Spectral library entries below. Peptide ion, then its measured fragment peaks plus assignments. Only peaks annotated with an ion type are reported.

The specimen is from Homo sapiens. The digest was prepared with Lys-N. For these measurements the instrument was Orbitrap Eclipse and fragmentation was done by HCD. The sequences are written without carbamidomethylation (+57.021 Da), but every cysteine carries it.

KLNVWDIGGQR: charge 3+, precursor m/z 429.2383
159.092;0.31 (immonium W), 175.118;0.06 (y(1)+),
228.132;0.07 (int. LN), 360.199;0.07 (y(3)+),
400.195;0.13 (y(4)-NH3+), 417.219;1.00 (y(4)+),
427.303;0.10 (a(4)+), 438.272;0.07 (b(4)-NH3+),
455.298;0.15 (b(4)+), 530.298;0.26 (y(5)+),
645.332;0.17 (y(6)+), 756.401;0.39 (b(6)+)
Match probability: 0.99

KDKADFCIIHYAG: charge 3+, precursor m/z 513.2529
120.081;0.94 (immonium F), 129.066;0.17 (y(2)-H2O+),
136.076;1.00 (immonium Y), 147.076;0.10 (y(2)+),
226.118;0.19 (b(2)-H2O+), 244.129;0.21 (b(2)+),
364.233;0.13 (int. IIH), 447.196;0.19 (y(4)+),
606.300;0.12 (b(10)-NH3++), 614.810;0.15 (b(10)++),
615.308;0.16 (b(10)++ M+1), 673.365;0.11 (y(6)+),
705.369;0.15 (b(6)+), 978.474;0.13 (b(8)+),
1091.547;0.16 (b(9)+)
Match probability: 0.99

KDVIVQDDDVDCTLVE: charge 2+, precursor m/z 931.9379
148.060;0.53 (y(1)+), 213.159;0.40 (int. VI),
215.139;0.26 (int. TL), 247.129;0.40 (y(2)+),
343.199;0.47 (b(3)+), 428.287;0.25 (a(4)+),
456.281;0.88 (b(4)+), 555.351;1.00 (b(5)+),
683.409;0.57 (b(6)+), 798.439;0.32 (b(7)+),
1028.490;0.92 (b(9)+), 1127.564;0.52 (b(10)+),
1242.586;0.67 (b(11)+), 1485.654;0.46 (b(13)-H2O+),
1486.669;0.49 (b(13)-H2O+ M+1), 1503.660;0.45 (b(13)+)
Match probability: 0.99